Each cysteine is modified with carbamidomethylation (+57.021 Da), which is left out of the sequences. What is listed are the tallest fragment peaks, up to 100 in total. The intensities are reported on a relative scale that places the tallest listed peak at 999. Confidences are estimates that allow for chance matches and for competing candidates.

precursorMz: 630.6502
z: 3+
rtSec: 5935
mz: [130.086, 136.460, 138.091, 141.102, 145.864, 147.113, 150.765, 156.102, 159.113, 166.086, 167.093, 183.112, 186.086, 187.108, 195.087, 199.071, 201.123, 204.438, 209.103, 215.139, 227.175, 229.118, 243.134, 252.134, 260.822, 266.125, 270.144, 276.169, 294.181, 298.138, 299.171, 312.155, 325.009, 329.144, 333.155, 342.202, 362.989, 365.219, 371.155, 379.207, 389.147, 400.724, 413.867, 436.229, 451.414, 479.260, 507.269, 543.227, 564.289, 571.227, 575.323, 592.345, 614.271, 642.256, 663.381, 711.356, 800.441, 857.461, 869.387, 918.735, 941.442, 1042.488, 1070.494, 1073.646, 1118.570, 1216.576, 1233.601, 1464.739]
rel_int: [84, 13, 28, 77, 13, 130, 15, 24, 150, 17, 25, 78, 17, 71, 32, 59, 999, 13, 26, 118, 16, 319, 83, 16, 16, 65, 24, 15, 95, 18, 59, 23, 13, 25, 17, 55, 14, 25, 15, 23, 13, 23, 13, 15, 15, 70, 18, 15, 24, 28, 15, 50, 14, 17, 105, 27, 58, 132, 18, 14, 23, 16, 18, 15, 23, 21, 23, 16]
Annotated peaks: y1 +K (147.11) | y2 +F (294.18) | y3 +A (365.22) | y3++ (183.11) | y4 +N (479.26) | y5 +L (592.35) | y6 +A (663.38) | y7 +H (800.44) | y7++ (400.72) | y8 +G (857.46) | y10 +NF (1118.57) | y11 +D (1233.60) | b2 +DL (229.12) | b3 +L (342.20) | y1-NH3 (130.09) | y2-H2O (276.17) | y5-NH3 (575.32) | y11-NH3 (1216.58) | b8-NH3 (869.39) | a2 (201.12) | int. SV-CO (159.11) | int. GH-CO (167.09) | int. NA (186.09) | int. SV (187.11) | int. GH (195.09) | int. HA (209.10) | int. LE-CO (215.14) | int. LL (227.18) | int. LE (243.13) | int. GHA (266.13) | int. ALN (299.17) | int. VDN (329.14) | int. NAF (333.16) | int. GHAL (379.21) | int. HALN (436.23)
What it could be:
1. DLLESVDNFGHALNAFK [very high]
Formula: C85H128N22O27 | Calculated monoisotopic mass: 1888.9319 Da | Precursor error: -1.7 ppm | Cleavages seen: 12 of 16 | Protein match: GrpE protein homolog, mitochondrial (MGE1, P38523) | Position in protein: 120-136 | Species: Saccharomyces cerevisiae | Order not fixed by the main ion series: D1-L2, E4-V6, N8-F9

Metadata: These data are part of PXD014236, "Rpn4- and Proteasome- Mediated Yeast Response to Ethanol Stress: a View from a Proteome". Taxon: Saccharomyces cerevisiae. Conditions of this sample: medium: YPD. Proteins were proteolysed with trypsin. MS/MS acquired on Q Exactive HF.